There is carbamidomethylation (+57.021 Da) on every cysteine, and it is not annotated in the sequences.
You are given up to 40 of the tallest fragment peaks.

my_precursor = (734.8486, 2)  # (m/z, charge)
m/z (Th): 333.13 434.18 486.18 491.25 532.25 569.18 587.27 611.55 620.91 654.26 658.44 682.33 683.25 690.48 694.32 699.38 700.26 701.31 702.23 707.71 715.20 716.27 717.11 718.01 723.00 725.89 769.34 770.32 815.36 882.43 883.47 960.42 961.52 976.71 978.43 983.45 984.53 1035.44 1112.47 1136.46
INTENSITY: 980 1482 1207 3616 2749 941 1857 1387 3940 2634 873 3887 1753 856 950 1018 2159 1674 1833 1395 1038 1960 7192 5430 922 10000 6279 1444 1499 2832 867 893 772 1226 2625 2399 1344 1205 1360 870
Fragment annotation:
  333.13 y3 +TGR
  434.18 y4 +T
  491.25 y5 +G
  654.26 y6 +Y
  769.34 y7 +D
  882.43 y8 +I
  983.45 y9 +T
  1112.47 y10 +E
  620.91 y11++ +Q
  486.18 b4
  587.27 b5 +T
  700.26 b6 +I
  815.36 b7 +D
  978.43 b8 +Y
  1035.44 b9 +G
  1136.46 b10 +T
  569.18 b5-H2O
  682.33 b6-H2O
  960.42 b8-H2O
  725.89 p-H2O++
  683.25 b6-H2O isotope
  770.32 y7 isotope
  883.47 y8 isotope
  984.53 y9 isotope
Possible peptides:
1) DIQETIDYGTTGR (firm, 99%)
PTMs: none
Elemental formula: C61H97N17O25
Matched intensity: 65%
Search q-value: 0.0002
Precursor neutral mass: 1467.683 Da

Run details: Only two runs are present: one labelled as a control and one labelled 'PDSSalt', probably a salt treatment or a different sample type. The protease here was trypsin. Fragmented by CID. Low-resolution MS/MS; allow 0.5 m/z on fragment masses.